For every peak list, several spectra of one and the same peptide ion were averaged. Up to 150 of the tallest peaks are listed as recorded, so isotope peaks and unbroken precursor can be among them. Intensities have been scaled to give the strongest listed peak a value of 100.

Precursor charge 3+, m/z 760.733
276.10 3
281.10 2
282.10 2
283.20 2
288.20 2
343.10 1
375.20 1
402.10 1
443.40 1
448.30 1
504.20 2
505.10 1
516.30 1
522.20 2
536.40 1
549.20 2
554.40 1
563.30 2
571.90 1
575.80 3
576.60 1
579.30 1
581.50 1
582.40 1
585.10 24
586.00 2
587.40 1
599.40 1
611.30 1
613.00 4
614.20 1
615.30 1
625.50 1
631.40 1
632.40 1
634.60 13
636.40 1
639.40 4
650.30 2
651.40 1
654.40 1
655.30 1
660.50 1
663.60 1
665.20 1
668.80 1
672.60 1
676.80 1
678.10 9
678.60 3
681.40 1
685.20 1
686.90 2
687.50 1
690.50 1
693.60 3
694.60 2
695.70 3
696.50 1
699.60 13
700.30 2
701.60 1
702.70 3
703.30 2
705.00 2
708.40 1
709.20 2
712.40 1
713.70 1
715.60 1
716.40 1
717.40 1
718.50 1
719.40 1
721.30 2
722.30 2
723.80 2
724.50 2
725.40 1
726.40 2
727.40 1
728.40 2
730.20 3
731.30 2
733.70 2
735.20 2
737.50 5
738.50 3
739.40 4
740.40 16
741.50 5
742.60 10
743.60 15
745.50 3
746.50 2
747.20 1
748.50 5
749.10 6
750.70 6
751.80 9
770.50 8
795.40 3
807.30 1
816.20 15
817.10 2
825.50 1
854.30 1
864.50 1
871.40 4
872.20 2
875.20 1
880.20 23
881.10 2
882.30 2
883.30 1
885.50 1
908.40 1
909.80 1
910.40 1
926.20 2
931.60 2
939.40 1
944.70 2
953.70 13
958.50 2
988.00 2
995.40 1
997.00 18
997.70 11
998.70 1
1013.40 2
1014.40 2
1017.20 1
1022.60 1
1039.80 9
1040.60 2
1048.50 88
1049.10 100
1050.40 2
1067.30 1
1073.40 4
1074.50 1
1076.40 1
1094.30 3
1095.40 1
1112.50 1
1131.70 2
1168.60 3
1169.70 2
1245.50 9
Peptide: ALCSFQIYSVPWKGTHTLTK (firm)
Mods: none
Formula: C106H162N26O28S
Share of listed intensity explained: 41%
From protein: Cystatin-C (Cst3, P14841)
Location: 115-134
Protein's organism: Rattus norvegicus
Explained peaks:
b5-18: 504.20
y10^2: 585.10
y11^2: 634.60
b6: 650.30
b6 13C: 651.40
y12^2: 678.10
y18^3: 699.60
y6: 700.30
y7-18: 739.40
y7-17: 740.40
y7-17 13C: 741.50
y14^2: 816.20
y15^2: 880.20
y16^2: 953.70
y17^2: 997.00
b9: 1013.40
y18-18^2: 1039.80
y18^2: 1048.50
y10: 1168.60
y10 13C: 1169.70

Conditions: Sample species: Rattus norvegicus. Precursors were fragmented using CID. Low-resolution MS/MS; allow 0.5 m/z on fragment masses.